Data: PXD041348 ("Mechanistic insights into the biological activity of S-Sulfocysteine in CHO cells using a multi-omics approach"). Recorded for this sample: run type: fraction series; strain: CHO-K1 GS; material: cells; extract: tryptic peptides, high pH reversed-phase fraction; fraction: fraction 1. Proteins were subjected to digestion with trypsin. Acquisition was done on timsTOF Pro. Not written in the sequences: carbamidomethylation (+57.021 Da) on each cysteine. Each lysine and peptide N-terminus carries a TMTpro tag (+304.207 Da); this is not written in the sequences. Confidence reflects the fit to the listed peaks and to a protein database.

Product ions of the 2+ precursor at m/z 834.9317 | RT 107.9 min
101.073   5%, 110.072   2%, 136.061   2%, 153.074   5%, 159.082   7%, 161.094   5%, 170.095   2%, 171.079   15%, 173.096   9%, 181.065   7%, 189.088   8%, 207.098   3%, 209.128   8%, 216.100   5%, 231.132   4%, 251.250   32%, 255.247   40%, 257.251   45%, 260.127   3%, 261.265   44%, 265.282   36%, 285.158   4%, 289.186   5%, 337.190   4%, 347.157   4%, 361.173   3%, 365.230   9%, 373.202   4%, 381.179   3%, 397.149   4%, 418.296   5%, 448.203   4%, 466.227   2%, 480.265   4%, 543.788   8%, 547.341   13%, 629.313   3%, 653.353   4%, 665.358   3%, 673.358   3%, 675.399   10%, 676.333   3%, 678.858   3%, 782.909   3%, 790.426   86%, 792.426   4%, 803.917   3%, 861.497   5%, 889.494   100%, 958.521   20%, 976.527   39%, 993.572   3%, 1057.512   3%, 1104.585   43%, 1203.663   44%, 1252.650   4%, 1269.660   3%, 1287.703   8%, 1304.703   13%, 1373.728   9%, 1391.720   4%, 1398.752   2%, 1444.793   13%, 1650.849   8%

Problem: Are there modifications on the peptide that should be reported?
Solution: No, none.

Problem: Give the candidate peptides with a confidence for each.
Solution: LEQDVSQVTSATS
Confidence: 0.99

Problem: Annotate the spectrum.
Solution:
189.088	y2-18
207.098	y2
216.100	int SQ
260.127	y3-18
347.157	y4-18
361.173	int TSAT
418.296	b1
448.203	y5-18
547.341	b2
675.399	b3
790.426	b4
861.497	a5
889.494	b5
958.521	b6-18
976.527	b6
1104.585	b7
1203.663	b8
1304.703	b9
1373.728	b10-18

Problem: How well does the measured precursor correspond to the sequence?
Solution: By calculation the m/z is 834.9342, which means an error of -3.0 ppm.

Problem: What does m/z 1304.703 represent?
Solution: It is b9 at m/z 1304.703: the first 9 residues (LEQDVSQVT), charge 1+.

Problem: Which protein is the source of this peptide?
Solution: Putative UPF0449 protein C19orf25 like protein (CUNH19orf25, G3HF79), residues 97 to 109.